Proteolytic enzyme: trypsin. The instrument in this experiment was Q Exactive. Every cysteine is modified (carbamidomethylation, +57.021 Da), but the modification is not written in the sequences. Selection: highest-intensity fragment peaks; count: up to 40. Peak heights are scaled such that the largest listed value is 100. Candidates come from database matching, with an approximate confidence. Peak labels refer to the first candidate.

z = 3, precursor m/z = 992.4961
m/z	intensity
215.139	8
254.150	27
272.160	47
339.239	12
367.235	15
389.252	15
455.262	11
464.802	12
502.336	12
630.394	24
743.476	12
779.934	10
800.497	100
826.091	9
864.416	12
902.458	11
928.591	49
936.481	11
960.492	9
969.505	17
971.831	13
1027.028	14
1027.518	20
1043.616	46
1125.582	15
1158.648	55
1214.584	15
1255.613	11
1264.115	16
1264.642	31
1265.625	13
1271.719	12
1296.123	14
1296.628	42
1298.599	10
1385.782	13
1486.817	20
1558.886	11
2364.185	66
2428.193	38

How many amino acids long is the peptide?
The peptide has 26 residues.

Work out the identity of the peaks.
389.252 → y3 +TIR
502.336 → y4 +L
630.394 → y5 +Q
743.476 → y6 +L
800.497 → y7 +G
928.591 → y8 +K
464.802 → y8^2+
1043.616 → y9 +D
1158.648 → y10 +D
1271.719 → y11 +L
1385.782 → y12 +N
1486.817 → y13 +T
969.505 → y17^2+
1027.028 → y18^2+ +D
2428.193 → y21 +DM[Oxidation]I
1214.584 → y21^2+
1296.123 → y22^2+ +Y
272.160 → b3 +VAT
960.492 → y17-18^2+
2364.185 → y21-64
254.150 → b3-18
367.235 → b4-18
215.139 → int(TL)

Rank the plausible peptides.
VATLYDM[Oxidation]IDHQDATNLDDKGLQLTIR
Certainty: very high

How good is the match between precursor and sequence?
With a calculated m/z of 992.4975, the error comes to -1.4 ppm.

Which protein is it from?
Thioredoxin peroxidase (PRX1, Q5A5A0), residues 128 to 153.